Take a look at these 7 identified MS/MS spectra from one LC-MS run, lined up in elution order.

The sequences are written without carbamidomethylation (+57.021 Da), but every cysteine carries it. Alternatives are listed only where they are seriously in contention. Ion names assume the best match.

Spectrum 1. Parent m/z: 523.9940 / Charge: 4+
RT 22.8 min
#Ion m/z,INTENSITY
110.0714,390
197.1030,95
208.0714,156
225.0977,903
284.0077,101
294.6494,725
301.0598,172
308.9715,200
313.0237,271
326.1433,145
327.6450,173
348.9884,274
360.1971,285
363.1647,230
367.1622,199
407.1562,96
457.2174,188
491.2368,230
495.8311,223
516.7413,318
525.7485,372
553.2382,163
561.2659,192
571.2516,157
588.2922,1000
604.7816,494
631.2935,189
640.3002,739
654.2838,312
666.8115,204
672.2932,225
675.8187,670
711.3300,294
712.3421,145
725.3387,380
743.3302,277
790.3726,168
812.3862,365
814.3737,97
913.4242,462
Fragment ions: 360.1971 [y3 +QGR] | 491.2368 [y4 +M] | 588.2922 [y5 +P] | 294.6494 [y5++] | 812.3862 [y7 +SH] | 913.4242 [y8 +T] | 457.2174 [y8++] | 525.7485 [y9++ +H] | 561.2659 [y10++ +A] | 604.7816 [y11++ +S] | 640.3002 [y12++ +A] | 675.8187 [y13++ +A] | 711.3300 [y14++ +A] | 790.3726 [y16++ +GT] | 225.0977 [b2 +SH] | 571.2516 [b6] | 672.2932 [b7 +T] | 743.3302 [b8 +A] | 814.3737 [b9 +A] | 516.7413 [y9-H2O++] | 631.2935 [y12-H2O++] | 666.8115 [y13-H2O++] | 553.2382 [b6-H2O] | 654.2838 [b7-H2O] | 327.6450 [b7-H2O++] | 363.1647 [b8-H2O++] | 197.1030 [a2] | 326.1433 [internal HST] | 110.0714 [H immonium]
Peptide call: SHSTTGTAAASAHTSHPMQGR
Est. probability: 99%
Monoisotopic mass: 2091.9504 Da
Intensity explained: 82%

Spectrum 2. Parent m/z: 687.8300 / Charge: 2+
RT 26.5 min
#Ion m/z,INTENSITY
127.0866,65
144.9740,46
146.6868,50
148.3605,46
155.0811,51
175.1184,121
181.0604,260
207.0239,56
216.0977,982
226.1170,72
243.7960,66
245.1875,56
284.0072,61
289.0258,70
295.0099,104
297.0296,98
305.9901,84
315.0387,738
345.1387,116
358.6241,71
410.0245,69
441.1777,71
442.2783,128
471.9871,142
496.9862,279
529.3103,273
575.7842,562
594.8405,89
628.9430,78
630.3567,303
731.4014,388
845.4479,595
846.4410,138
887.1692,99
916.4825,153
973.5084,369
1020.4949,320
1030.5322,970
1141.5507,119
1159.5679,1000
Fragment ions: 175.1184 [y1 +R] | 442.2783 [y4 +GPI] | 529.3103 [y5 +S] | 630.3567 [y6 +T] | 731.4014 [y7 +T] | 845.4479 [y8 +N] | 916.4825 [y9 +A] | 973.5084 [y10 +G] | 1030.5322 [y11 +G] | 1159.5679 [y12 +E] | 216.0977 [b2 +SQ] | 345.1387 [b3 +E] | 1141.5507 [y12-H2O] | 441.1777 [b5-H2O] | 127.0866 [internal GP-CO] | 155.0811 [internal GP]
Peptide call: SQEGGANTTSGPIR
Est. probability: 99%
Monoisotopic mass: 1373.6535 Da
Intensity explained: 61%

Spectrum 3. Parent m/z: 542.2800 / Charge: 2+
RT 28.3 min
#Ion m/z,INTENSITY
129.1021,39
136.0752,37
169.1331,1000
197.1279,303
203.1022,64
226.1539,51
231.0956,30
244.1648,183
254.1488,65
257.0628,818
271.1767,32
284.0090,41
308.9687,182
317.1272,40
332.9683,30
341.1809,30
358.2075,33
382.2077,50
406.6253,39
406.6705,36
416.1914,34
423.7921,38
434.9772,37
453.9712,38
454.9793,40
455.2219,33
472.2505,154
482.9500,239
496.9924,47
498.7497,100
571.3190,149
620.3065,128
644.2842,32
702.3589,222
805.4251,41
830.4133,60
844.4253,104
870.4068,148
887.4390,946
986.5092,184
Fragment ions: 244.1648 [y2 +PK] | 358.2075 [y3 +N] | 472.2505 [y4 +N] | 571.3190 [y5 +V] | 702.3589 [y6 +M] | 830.4133 [y7 +Q] | 887.4390 [y8 +G] | 986.5092 [y9 +V] | 197.1279 [b2 +PV] | 254.1488 [b3 +G] | 382.2077 [b4 +Q] | 129.1021 [y1-H2O] | 341.1809 [y3-NH3] | 455.2219 [y4-NH3] | 870.4068 [y8-NH3] | 169.1331 [a2] | 226.1539 [a3] | 317.1272 [internal GQM]
Peptide call: PVGQMVNNPK
Est. probability: 90%
Monoisotopic mass: 1082.5543 Da
Intensity explained: 63%

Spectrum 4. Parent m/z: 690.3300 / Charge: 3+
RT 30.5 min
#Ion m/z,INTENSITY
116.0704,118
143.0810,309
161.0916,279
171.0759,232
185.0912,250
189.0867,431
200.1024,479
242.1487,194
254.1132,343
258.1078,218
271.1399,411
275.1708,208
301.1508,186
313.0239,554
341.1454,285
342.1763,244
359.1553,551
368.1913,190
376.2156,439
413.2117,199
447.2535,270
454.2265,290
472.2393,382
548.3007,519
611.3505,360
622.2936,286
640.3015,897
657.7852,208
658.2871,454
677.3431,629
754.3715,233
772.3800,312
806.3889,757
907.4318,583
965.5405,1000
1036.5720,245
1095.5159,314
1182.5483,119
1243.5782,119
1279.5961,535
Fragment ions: 275.1708 [y2 +QK] | 376.2156 [y3 +T] | 447.2535 [y4 +A] | 548.3007 [y5 +T] | 677.3431 [y6 +E] | 806.3889 [y7 +E] | 907.4318 [y8 +T] | 454.2265 [y8++] | 1095.5159 [y10 +ST] | 1182.5483 [y11 +S] | 1279.5961 [y12 +P] | 640.3015 [y12++] | 189.0867 [b2 +ST] | 171.0759 [b2-H2O] | 258.1078 [b3-H2O] | 359.1553 [b4-H2O] | 472.2393 [b5-H2O] | 772.3800 [b8-H2O] | 161.0916 [a2] | 185.0912 [internal PS] | 200.1024 [internal QA] | 242.1487 [internal IQ] | 301.1508 [internal QAT]
Peptide call: STSTIQATPSSTTEETATQK
Est. probability: 99%
Monoisotopic mass: 2067.9808 Da
Intensity explained: 62%

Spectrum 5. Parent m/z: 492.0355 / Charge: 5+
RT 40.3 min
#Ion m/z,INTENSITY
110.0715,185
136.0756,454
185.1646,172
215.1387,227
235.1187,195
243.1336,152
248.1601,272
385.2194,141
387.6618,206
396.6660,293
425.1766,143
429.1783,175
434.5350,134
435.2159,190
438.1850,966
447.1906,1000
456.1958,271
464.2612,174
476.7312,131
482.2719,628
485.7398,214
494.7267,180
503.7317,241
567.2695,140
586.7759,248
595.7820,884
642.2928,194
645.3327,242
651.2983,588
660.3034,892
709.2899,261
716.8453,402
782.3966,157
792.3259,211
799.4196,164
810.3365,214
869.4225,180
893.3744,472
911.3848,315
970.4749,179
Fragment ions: 248.1601 [y2 +TK] | 385.2194 [y3 +H] | 482.2719 [y4 +P] | 645.3327 [y5 +Y] | 782.3966 [y6 +H] | 869.4225 [y7 +S] | 435.2159 [y7++] | 970.4749 [y8 +T] | 485.7398 [y8++] | 567.2695 [y9++ +Y] | 595.7820 [y10++ +G] | 660.3034 [y11++ +E] | 716.8453 [y12++ +L] | 709.2899 [b7] | 810.3365 [b8 +T] | 911.3848 [b9 +T] | 456.1958 [b9++] | 464.2612 [y4-H2O] | 476.7312 [y8-H2O++] | 586.7759 [y10-H2O++] | 651.2983 [y11-H2O++] | 792.3259 [b8-H2O] | 396.6660 [b8-H2O++] | 893.3744 [b9-H2O] | 447.1906 [b9-H2O++] | 503.7317 [b10-H2O++] | 215.1387 [internal TL] | 235.1187 [internal PH] | 243.1336 [internal LE] | 110.0715 [H immonium] | 136.0756 [Y immonium]
Peptide call: PNHSEGSTTLLEGYTSHYPHTK
Est. probability: 99%
Monoisotopic mass: 2455.1404 Da
Intensity explained: 81%

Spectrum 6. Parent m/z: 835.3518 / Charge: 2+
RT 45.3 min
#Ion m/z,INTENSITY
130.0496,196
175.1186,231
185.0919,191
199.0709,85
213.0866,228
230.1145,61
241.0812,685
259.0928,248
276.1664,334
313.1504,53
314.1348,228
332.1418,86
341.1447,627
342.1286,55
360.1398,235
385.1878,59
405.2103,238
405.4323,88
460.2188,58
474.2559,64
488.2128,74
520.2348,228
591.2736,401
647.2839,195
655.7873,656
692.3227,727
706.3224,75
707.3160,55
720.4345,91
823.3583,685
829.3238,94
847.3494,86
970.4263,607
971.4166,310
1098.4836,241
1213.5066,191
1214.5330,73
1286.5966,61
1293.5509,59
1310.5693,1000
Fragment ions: 175.1186 [y1 +R] | 276.1664 [y2 +T] | 405.2103 [y3 +E] | 520.2348 [y4 +D] | 591.2736 [y5 +A] | 692.3227 [y6 +T] | 823.3583 [y7 +M] | 970.4263 [y8 +F] | 1098.4836 [y9 +Q] | 1213.5066 [y10 +D] | 1310.5693 [y11 +P] | 655.7873 [y11++] | 130.0496 [b1 +(+42.01)-S] | 259.0928 [b2 +E] | 360.1398 [b3 +T] | 847.3494 [b7] | 1293.5509 [y11-NH3] | 647.2839 [y11-NH3++] | 241.0812 [b2-H2O] | 342.1286 [b3-H2O] | 829.3238 [b7-H2O] | 332.1418 [a3] | 185.0919 [internal PD-CO] | 213.0866 [internal PD] | 314.1348 [internal TPD] | 341.1447 [internal PDQ] | 488.2128 [internal PDQF]
Peptide call: (+42.01)-SETPDQFMTADETR
Est. probability: 99%
Monoisotopic mass: 1668.6937 Da
Intensity explained: 89%

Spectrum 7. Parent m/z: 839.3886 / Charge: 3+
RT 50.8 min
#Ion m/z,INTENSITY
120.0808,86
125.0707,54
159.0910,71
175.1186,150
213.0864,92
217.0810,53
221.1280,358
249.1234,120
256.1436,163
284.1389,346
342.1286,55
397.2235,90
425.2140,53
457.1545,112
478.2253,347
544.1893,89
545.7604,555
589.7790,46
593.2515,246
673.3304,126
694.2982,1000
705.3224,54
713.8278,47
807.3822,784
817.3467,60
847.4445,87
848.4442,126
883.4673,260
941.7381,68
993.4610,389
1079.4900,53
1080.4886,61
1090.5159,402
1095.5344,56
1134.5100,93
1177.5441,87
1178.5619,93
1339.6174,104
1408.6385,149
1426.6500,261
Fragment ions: 175.1186 [y1 +R] | 478.2253 [y4 +STD] | 593.2515 [y5 +D] | 694.2982 [y6 +T] | 807.3822 [y7 +I] | 993.4610 [y8 +W] | 1090.5159 [y9 +P] | 545.7604 [y9++] | 1177.5441 [y10 +S] | 817.3467 [y14++] | 1134.5100 [y20++] | 249.1234 [b2 +TF] | 673.3304 [b6] | 883.4673 [b8 +PI] | 1095.5344 [b10 +PD] | 1339.6174 [b12 +ED] | 1426.6500 [b13 +S] | 713.8278 [b13++] | 1408.6385 [b13-H2O] | 221.1280 [a2] | 213.0864 [internal PD] | 217.0810 [internal TD] | 256.1436 [internal PW-CO] | 284.1389 [internal PW] | 342.1286 [internal PDE] | 397.2235 [internal PWI] | 425.2140 [internal STVH] | 457.1545 [internal PDED] | 544.1893 [internal PDEDS] | 120.0808 [F immonium] | 159.0910 [W immonium]
Peptide call: TFSTVHPIPDEDSPWITDSTDR
Est. probability: 99%
Monoisotopic mass: 2515.1503 Da
Intensity explained: 91%

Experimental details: Species: Homo sapiens. The method of fragmentation was HCD.